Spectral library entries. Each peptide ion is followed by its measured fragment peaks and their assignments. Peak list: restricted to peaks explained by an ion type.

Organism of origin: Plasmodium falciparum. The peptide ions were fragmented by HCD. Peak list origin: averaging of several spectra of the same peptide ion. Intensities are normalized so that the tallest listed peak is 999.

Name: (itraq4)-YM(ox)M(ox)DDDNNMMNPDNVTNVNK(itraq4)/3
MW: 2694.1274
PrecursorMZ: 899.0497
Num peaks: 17
104.052 198 immonium M
291.212 133 y1
327.127 243 NPD internal
405.255 385 y2
504.321 139 y3
572.804 527 y9 2+
618.366 199 y4
719.412 775 y5
818.478 139 y6
932.525 207 y7
947.324 176 b6
1061.364 206 b7
1127.586 128 y9-NH3
1144.601 999 y9
1175.409 400 b8
1258.647 254 y10
1306.440 184 b9
Match probability: 99%

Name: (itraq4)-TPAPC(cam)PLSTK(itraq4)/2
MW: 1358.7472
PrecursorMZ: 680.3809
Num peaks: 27
141.102 32 PA-CO internal
145.109 150 intact tag
169.097 31 PA internal
218.162 251 a1
230.096 56 PC(cam)-CO internal
246.157 119 b1
258.091 160 PC(cam) internal
291.215 274 y1
325.197 28 b2-H2O
386.252 58 a3
392.263 183 y2
396.237 32 b3-H2O
414.247 335 b3
425.236 26 y6 2+
468.227 37 PC(cam)PL internal
473.761 180 y7 2+
479.295 327 y3
557.807 123 y9 2+
592.378 45 y4
636.310 31 PAPC(cam)PL internal
671.377 193 precursor-H2O 2+
689.432 999 y5
849.463 79 y6
928.504 32 y7-H2O
946.515 559 y7
1017.560 50 y8
1114.605 176 y9
Match probability: 99%